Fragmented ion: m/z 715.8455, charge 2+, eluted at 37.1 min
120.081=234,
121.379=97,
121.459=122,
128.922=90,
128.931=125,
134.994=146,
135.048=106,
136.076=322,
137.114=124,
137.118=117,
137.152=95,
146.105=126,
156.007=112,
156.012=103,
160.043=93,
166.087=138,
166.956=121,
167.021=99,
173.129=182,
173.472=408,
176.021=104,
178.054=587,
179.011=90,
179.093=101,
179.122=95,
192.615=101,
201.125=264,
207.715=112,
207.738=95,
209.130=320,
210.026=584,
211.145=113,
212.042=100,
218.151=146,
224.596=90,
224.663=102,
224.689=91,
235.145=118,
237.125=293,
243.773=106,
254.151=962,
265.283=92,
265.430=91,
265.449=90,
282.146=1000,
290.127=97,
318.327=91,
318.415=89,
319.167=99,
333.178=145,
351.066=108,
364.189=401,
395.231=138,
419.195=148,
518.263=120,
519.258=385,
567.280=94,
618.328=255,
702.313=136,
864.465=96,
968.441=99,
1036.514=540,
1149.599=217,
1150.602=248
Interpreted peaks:
Imm-F 120.08
Imm-Y 136.08
y1 166.09
a2 173.13
b2 201.13
b3 364.19
y8 968.44
Candidate: SIYVPIFDNDTF
Estimated confidence: 0.45
Other contenders: another sequence or form (confidence 0.55)
Measured neutral mass: 1429.676 Da

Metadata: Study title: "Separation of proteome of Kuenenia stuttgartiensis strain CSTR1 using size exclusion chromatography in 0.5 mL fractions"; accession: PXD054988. The sample was obtained from Candidatus Kuenenia stuttgartensis. Experimental condition: run type: fraction series; strain: CSTR1; material: cell extract; extract: size exclusion fraction F3 (0.5 mL); fraction: F3. The proteins underwent trypsin digestion. The peptide ions were fragmented by HCD; the mass spectrometer was Orbitrap Fusion.